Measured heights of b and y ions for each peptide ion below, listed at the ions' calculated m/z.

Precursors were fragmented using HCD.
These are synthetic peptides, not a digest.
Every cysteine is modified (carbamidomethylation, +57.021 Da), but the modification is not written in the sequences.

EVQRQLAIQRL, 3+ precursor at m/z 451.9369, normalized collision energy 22
-----
132.102   2 = y_1
208.634   1 = y_3++
229.118   6 = b_2
265.176   14 = y_4++
288.203   3 = y_2
300.695   7 = y_5++
321.172   5 = b_5++
357.237   3 = y_6++
377.714   9 = b_6++
413.233   8 = b_7++
416.262   49 = y_3
499.317   22 = y_8++
529.346   96 = y_4
563.346   65 = y_9++
600.383   100 = y_5
612.880   4 = y_10++
641.337   8 = b_5
713.467   7 = y_6
754.421   3 = b_6
825.458   5 = b_7
-----

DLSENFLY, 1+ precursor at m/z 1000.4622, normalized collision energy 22
-----
229.118   2 = b_2
295.165   2 = y_2
316.150   3 = b_3
442.234   2 = y_3
445.193   4 = b_4
556.277   7 = y_4
559.236   18 = b_5
685.319   3 = y_5
706.304   100 = b_6
772.351   5 = y_6
819.388   60 = b_7
-----

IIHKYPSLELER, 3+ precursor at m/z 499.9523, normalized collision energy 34
-----
175.119   100 = y_1
227.175   13 = b_2
304.162   15 = y_2
328.200   3 = b_5++
364.234   21 = b_3
417.246   55 = y_3
420.242   7 = b_7++
422.232   21 = y_7++
476.784   2 = b_8++
492.329   8 = b_4
503.764   3 = y_8++
546.288   81 = y_4
567.811   13 = y_9++
636.341   50 = y_10++
655.393   16 = b_5
659.372   37 = y_5
692.883   7 = y_11++
746.404   31 = y_6
839.477   3 = b_7
843.457   72 = y_7
1006.520   55 = y_8
1134.615   17 = y_9
-----

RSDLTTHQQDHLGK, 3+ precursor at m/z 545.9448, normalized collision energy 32
-----
147.113   22 = y_1
159.113   3 = y_3++
204.134   71 = y_2
317.218   27 = y_3
359.167   26 = b_3
406.206   21 = b_7++
413.214   2 = y_7++
454.277   22 = y_4
470.236   32 = b_8++
472.251   9 = b_4
481.744   19 = y_8++
532.268   8 = y_9++
534.265   26 = b_9++
569.304   8 = y_5
573.299   15 = b_5
591.779   82 = b_10++
639.333   7 = y_11++
660.308   100 = b_11++
674.347   47 = b_6
716.850   19 = b_12++
745.361   21 = b_13++
811.406   21 = b_7
825.421   21 = y_7
939.464   6 = b_8
962.480   4 = y_8
1182.550   13 = b_10
-----

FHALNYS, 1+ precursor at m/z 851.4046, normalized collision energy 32
-----
269.113   3 = y_2
285.135   90 = b_2
356.172   100 = b_3
383.156   2 = y_3
469.256   12 = b_4
583.299   12 = b_5
704.336   4 = y_6
746.362   8 = b_6
-----

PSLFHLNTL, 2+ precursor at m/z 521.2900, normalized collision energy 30
-----
132.102   77 = y_1
185.092   38 = b_2
233.150   38 = y_2
298.176   31 = b_3
405.219   100 = b_7++
455.743   54 = b_8++
582.303   62 = b_5
597.336   23 = y_5
695.388   38 = b_6
744.404   23 = y_6
809.430   38 = b_7
857.488   31 = y_7
910.478   23 = b_8
944.520   85 = y_8
-----

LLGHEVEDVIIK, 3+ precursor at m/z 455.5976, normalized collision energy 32
-----
147.113   88 = y_1
211.132   2 = b_4++
227.175   19 = b_2
260.197   100 = y_2
275.653   3 = b_5++
373.281   34 = y_3
421.256   7 = b_4
447.222   4 = b_8++
472.349   35 = y_4
541.298   90 = y_9++
550.298   15 = b_5
553.298   4 = b_10++
569.809   87 = y_10++
587.376   26 = y_5
626.351   65 = y_11++
649.367   11 = b_6
716.419   33 = y_6
778.409   3 = b_7
815.487   50 = y_7
893.436   19 = b_8
944.530   61 = y_8
992.505   38 = b_9
1081.589   2 = y_9
1105.589   5 = b_10
1138.610   1 = y_10
-----

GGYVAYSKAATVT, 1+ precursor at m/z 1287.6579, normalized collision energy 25
-----
377.182   1 = b_4
448.219   5 = b_5
590.351   6 = y_6
611.282   10 = b_6
677.383   10 = y_7
698.314   11 = b_7
826.409   10 = b_8
840.446   5 = y_8
897.446   27 = b_9
911.483   4 = y_9
968.484   38 = b_10
1010.552   1 = y_10
1069.531   31 = b_11
1168.600   100 = b_12
-----

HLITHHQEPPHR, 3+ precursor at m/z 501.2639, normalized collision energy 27
-----
175.119   17 = y_1
251.150   50 = b_2
370.204   32 = b_6++
409.231   5 = y_3
434.233   29 = b_7++
450.725   69 = y_7++
465.282   6 = b_4
498.754   39 = b_8++
506.283   89 = y_4
519.255   8 = y_8++
569.779   19 = y_9++
602.341   29 = b_5
626.321   100 = y_10++
635.326   38 = y_5
664.336   6 = b_11++
682.863   76 = y_11++
739.400   7 = b_6
763.385   51 = y_6
900.443   6 = y_7
-----

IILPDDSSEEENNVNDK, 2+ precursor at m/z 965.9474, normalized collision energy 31
-----
147.113   10 = y_1
227.175   100 = b_2
262.140   11 = y_2
340.259   5 = b_3
376.183   24 = y_3
475.251   7 = y_4
589.294   9 = y_5
703.337   14 = y_6
796.321   55 = y_14++
832.380   14 = y_7
852.863   18 = y_15++
961.422   15 = y_8
1090.465   9 = y_9
1177.497   14 = y_10
1264.529   14 = y_11
1379.556   12 = y_12
1494.583   10 = y_13
1591.635   43 = y_14
1704.719   3 = y_15
-----